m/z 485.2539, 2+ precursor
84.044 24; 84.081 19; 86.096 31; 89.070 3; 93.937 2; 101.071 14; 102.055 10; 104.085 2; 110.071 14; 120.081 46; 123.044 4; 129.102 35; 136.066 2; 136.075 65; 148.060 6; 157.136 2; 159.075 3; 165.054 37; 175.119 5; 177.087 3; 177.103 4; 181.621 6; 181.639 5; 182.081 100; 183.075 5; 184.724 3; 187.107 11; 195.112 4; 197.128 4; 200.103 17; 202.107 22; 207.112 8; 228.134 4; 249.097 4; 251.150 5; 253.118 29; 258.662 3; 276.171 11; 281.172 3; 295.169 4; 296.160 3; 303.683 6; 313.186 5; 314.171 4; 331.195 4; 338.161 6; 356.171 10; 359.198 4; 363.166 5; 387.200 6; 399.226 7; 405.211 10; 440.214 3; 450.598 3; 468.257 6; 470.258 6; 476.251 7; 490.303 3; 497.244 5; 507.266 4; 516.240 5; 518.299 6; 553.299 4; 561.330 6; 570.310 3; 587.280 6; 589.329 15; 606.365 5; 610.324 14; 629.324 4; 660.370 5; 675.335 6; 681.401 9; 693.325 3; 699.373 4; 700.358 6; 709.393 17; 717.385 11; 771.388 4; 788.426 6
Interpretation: FKELAQAY (0.98)
Molecular formula: C46H68N10O13
Calculated monoisotopic mass: 968.4967 Da
Mass error: -3.6 ppm
Share of listed intensity explained: 56%
Cleavages seen: 6 of 7
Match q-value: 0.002
Stretches of unproven order: F1-K2
Fragment matches:
m/z 182.081: y1
m/z 136.075: immonium Y
m/z 120.081: immonium F
m/z 86.096: immonium L/I
m/z 253.118: y2
m/z 84.044: immonium E-H2O
m/z 84.081: immonium K-NH3
m/z 200.103: internal-AQ
m/z 589.329: b5
m/z 101.071: immonium Q
m/z 717.385: b6
m/z 276.171: b2
m/z 405.211: b3
m/z 102.055: immonium E
m/z 476.251: precursor-H2O++
m/z 700.358: b6-NH3
m/z 788.426: b7
m/z 518.299: b4
m/z 387.200: b3-H2O
m/z 363.166: y3-H2O
m/z 313.186: internal-LAQ
m/z 314.171: internal-ELA
m/z 359.198: b6++
m/z 699.373: b6-H2O
m/z 295.169: b5++
m/z 296.160: internal-ELA-H2O
m/z 490.303: a4

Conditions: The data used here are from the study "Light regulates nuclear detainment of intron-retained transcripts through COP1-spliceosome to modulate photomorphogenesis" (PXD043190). Sampled organism(s): Arabidopsis thaliana. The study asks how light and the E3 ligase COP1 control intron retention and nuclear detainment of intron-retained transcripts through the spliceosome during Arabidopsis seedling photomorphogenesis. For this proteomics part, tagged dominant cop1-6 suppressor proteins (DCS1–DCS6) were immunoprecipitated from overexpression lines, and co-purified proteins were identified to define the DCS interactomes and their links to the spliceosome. Recorded for this sample: genotype: DCS2 overexpression (YFP tag); treatment: immunoprecipitation bait DCS2 (YFP tag). The proteins were cleaved with trypsin. Spectra were recorded on Orbitrap Fusion using HCD fragmentation.